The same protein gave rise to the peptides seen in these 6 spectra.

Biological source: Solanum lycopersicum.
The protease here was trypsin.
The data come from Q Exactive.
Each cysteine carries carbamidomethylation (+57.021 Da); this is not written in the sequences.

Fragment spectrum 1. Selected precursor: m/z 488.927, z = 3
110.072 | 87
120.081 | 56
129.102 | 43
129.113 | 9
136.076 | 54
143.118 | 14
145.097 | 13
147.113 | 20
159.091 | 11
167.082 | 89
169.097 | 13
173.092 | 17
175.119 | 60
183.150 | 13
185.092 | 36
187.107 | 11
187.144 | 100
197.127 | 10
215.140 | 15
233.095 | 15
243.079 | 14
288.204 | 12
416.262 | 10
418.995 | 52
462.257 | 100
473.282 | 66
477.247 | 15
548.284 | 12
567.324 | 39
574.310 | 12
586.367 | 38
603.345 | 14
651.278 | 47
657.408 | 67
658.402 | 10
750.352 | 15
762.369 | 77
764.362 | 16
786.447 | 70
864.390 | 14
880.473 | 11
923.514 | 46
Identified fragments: [(175.119, "y1"), (288.204, "y2"), (416.262, "y3"), (473.282, "y4"), (586.367, "y5"), (657.408, "y6"), (786.447, "y7"), (923.514, "y8"), (462.257, "y8²⁺"), (567.324, "y10²⁺"), (243.079, "b2-H2O"), (233.095, "a2"), (169.097, "internal AP"), (477.247, "internal PLHE"), (548.284, "internal PLHEA"), (110.072, "immonium H"), (129.113, "immonium R")]
Proposed sequence: EMAPLHEALGQLR [99%]

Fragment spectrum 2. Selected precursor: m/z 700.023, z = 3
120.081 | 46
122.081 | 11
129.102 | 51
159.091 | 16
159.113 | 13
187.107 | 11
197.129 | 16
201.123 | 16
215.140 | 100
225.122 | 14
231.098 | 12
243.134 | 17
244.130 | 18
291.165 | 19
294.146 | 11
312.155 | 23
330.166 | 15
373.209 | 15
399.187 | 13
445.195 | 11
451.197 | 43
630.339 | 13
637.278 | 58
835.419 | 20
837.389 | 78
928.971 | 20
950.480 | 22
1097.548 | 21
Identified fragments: [(291.165, "y3"), (451.197, "y4"), (637.278, "y5"), (837.389, "y7"), (950.480, "y8"), (1097.548, "y9"), (835.419, "y14²⁺"), (243.134, "b2"), (330.166, "b3"), (129.102, "y1-H2O"), (225.122, "b2-H2O"), (312.155, "b3-H2O"), (215.140, "a2"), (159.113, "internal SV-CO"), (187.107, "internal SV"), (201.123, "internal LS"), (231.098, "internal TE"), (244.130, "internal DK"), (445.195, "internal TEVD"), (120.081, "immonium F"), (159.091, "immonium W")]
Proposed sequence: ELSVTEVDKFISLWCGSK [99%]

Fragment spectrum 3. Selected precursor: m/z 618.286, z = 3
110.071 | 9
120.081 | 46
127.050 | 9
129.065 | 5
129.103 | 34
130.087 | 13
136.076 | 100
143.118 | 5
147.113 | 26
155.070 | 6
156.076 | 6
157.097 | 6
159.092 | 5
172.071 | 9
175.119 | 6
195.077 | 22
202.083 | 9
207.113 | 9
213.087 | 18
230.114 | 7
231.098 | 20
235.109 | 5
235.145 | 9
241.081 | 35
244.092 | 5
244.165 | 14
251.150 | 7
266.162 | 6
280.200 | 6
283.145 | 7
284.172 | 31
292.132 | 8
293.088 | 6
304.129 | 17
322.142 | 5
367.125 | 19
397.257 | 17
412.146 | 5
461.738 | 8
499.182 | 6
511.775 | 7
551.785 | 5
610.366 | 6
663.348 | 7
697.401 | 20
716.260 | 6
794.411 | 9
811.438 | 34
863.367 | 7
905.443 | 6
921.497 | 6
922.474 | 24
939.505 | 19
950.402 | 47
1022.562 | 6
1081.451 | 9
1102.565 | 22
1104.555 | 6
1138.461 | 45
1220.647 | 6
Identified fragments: [(147.113, "y1"), (284.172, "y2"), (397.257, "y3"), (610.366, "y5"), (697.401, "y6"), (811.438, "y7"), (939.505, "y8"), (1102.565, "y9"), (551.785, "y9²⁺"), (129.103, "y1-H2O"), (130.087, "y1-NH3"), (266.162, "y2-H2O"), (794.411, "y7-NH3"), (921.497, "y8-H2O"), (922.474, "y8-NH3"), (461.738, "y8-NH3²⁺"), (241.081, "b2-H2O"), (412.146, "b4-H2O"), (499.182, "b5-H2O"), (1138.461, "b10-H2O"), (231.098, "a2"), (172.071, "internal GN"), (202.083, "internal NS"), (207.113, "internal SF-CO"), (235.109, "internal SF"), (251.150, "internal LH"), (292.132, "internal YQ"), (304.129, "internal SSF-H2O"), (322.142, "internal SSF"), (110.071, "immonium H"), (120.081, "immonium F"), (136.076, "immonium Y")]
Proposed sequence: EEGNSSFYQNSNVLHK [99%]

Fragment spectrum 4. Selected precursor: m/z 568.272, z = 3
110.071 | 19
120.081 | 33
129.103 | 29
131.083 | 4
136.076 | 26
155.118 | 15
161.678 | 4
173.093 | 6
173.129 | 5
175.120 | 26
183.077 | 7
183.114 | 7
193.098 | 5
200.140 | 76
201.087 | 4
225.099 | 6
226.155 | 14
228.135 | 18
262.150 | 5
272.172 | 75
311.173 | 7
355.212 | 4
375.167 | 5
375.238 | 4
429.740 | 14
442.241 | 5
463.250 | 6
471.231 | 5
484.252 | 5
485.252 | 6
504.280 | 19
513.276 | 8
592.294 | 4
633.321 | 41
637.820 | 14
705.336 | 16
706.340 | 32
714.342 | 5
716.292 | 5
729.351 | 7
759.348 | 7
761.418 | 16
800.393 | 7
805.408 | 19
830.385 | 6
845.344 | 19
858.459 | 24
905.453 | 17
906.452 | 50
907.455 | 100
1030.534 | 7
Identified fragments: [(175.120, "y1"), (262.150, "y2"), (375.238, "y3"), (504.280, "y4"), (633.321, "y5"), (761.418, "y6"), (858.459, "y7"), (429.740, "y7²⁺"), (637.820, "y11²⁺"), (706.340, "y12²⁺"), (471.231, "y12³⁺"), (716.292, "b7"), (845.344, "b8"), (485.252, "y8-H2O²⁺"), (110.071, "immonium H"), (120.081, "immonium F")]
Proposed sequence: FGSHGTEEPKEEISR [99%]

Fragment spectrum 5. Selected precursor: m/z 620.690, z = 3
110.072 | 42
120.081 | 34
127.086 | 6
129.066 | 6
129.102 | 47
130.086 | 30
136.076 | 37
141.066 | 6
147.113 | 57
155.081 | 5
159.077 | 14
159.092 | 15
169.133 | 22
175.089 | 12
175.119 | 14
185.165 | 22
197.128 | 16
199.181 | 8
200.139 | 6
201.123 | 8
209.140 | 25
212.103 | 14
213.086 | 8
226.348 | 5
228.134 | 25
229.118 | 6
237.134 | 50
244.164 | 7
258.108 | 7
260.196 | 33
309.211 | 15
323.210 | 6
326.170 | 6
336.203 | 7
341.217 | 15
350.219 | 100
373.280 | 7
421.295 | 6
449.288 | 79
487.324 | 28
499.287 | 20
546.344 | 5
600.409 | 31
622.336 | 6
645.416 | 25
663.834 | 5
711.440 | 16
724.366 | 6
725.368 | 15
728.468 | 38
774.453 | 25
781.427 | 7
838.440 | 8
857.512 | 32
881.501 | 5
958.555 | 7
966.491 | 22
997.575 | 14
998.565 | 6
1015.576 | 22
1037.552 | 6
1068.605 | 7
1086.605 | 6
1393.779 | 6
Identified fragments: [(147.113, "y1"), (260.196, "y2"), (373.280, "y3"), (487.324, "y4"), (244.164, "y4²⁺"), (600.409, "y5"), (728.468, "y6"), (857.512, "y7"), (958.555, "y8"), (1015.576, "y9"), (1086.605, "y10"), (350.219, "b3"), (449.288, "b4"), (546.344, "b5"), (645.416, "b6"), (323.210, "b6²⁺"), (774.453, "b7"), (129.102, "y1-H2O"), (130.086, "y1-NH3"), (711.440, "y6-NH3"), (997.575, "y9-H2O"), (998.565, "y9-NH3"), (499.287, "y9-H2O²⁺"), (1068.605, "y10-H2O"), (1393.779, "y13-H2O"), (185.165, "a2"), (421.295, "a4"), (129.066, "internal AG"), (141.066, "internal GT-H2O"), (159.077, "internal GT"), (169.133, "internal VP-CO"), (197.128, "internal VP"), (200.139, "internal IN-CO"), (201.123, "internal VE-CO"), (209.140, "internal VH-CO"), (228.134, "internal IN"), (229.118, "internal VE"), (237.134, "internal VH"), (258.108, "internal EQ"), (326.170, "internal PVE"), (336.203, "internal VHV"), (341.217, "internal INL"), (110.072, "immonium H")]
Proposed sequence: LVHVPVEAGTEQINLLK [99%]

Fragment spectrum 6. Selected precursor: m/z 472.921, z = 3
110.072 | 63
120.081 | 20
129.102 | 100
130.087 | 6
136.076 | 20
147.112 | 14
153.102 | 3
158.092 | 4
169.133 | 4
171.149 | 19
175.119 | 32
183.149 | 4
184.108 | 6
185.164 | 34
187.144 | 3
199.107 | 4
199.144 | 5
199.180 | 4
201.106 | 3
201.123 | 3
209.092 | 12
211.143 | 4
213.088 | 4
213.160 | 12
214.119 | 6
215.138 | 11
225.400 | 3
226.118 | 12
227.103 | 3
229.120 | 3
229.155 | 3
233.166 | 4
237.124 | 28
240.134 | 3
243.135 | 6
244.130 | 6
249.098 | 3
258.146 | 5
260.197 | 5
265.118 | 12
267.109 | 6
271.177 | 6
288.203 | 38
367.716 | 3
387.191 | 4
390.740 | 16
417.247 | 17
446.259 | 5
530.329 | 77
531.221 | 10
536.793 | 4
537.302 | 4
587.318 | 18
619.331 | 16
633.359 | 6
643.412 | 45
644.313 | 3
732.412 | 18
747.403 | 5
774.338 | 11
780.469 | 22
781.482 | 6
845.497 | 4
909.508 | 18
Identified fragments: [(175.119, "y1"), (288.203, "y2"), (417.247, "y3"), (530.329, "y4"), (643.412, "y5"), (780.469, "y6"), (390.740, "y6²⁺"), (909.508, "y7"), (536.793, "y8²⁺"), (587.318, "y9²⁺"), (244.130, "b2"), (774.338, "b6"), (158.092, "y1-NH3"), (271.177, "y2-NH3"), (446.259, "y7-H2O²⁺"), (226.118, "b2-H2O"), (227.103, "b2-NH3"), (215.138, "internal LE-CO"), (237.124, "internal TY-CO"), (243.135, "internal LE"), (249.098, "internal EH-H2O"), (265.118, "internal TY"), (267.109, "internal EH"), (531.221, "internal TYEH"), (110.072, "immonium H"), (136.076, "immonium Y")]
Proposed sequence: DKTYEHILELR [95%]

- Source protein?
  Proton pump-interactor 1 (LOC101256399, A0A3Q7HEM1).

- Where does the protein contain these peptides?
  LVHVPVEAGTEQINLLK (9-25), FGSHGTEEPKEEISR (42-56), EMAPLHEALGQLR (151-163), DKTYEHILELR (295-305), EEGNSSFYQNSNVLHK (309-324), ELSVTEVDKFISLWCGSK (339-356).

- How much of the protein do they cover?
  14%, that is 90 of 628 residues.